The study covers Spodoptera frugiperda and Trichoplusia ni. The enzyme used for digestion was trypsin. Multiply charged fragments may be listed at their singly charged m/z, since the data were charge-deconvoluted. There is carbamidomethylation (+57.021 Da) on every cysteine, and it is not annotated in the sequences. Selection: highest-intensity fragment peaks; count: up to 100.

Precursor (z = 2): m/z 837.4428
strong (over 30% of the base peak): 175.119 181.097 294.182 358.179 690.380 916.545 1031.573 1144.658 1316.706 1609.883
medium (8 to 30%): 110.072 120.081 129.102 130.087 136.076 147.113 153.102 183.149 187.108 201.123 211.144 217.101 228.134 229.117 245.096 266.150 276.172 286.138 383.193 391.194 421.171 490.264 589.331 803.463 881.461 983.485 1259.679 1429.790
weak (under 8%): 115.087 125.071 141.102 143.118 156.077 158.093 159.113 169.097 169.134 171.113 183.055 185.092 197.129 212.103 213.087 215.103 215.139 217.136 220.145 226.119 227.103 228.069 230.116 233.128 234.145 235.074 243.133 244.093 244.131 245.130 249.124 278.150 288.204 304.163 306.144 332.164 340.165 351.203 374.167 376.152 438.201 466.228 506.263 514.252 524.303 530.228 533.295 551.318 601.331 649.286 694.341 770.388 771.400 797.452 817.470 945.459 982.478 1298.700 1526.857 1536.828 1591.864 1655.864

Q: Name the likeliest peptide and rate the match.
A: M[+15.9949]PIGDIDLLTVVSER (near certain)

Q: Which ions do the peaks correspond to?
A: {"y12": 1316.706, "y9": 1031.573, "y8": 916.545, "y1": 175.119, "b3-CH4SO": 294.182, "b2-CH4SO": 181.097, "y10": 1144.658, "b3": 358.179, "y6": 690.380, "y7": 803.463, "b2": 245.096, "y13": 1429.790, "int. PI-CO": 183.149, "y11": 1259.679, "y3": 391.194, "y4": 490.264, "y5": 589.331, "int. PIGD": 383.193, "int. TV": 201.123, "int. PI": 211.144, "a2": 217.101, "int. DI": 229.117, "int. IGD": 286.138, "int. VS": 187.108, "b5-CH4SO": 466.228, "int. LT": 215.139, "int. VS-CO": 159.113, "b5": 530.228, "int. LT-H2O": 197.129, "int. IG": 171.113, "b4-CH4SO": 351.203, "int. IG-CO": 143.118, "y3-NH3": 374.167, "y1-NH3": 158.093, "int. VS-H2O": 169.097, "y12-H2O": 1298.700, "y2": 304.163, "y14": 1526.857, "b7-CH4SO": 694.341}

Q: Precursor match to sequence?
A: The computed m/z is 837.4426; the error is therefore +0.3 ppm.

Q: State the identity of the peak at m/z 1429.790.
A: The signal at m/z 1429.790 corresponds to y13, namely the last 13 residues (IGDIDLLTVVSER), charge 1+.

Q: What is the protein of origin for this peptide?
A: Anillin isoform X1 (LOC118277085, A0A9R0EQY1, Spodoptera frugiperda), residues 1244 to 1258 (other genes whose proteins hold it: 1).

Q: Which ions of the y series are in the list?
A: y1, y2, y3, y4, y5, y6, y7, y8, y9, y10, y11, y12, y13 and y14.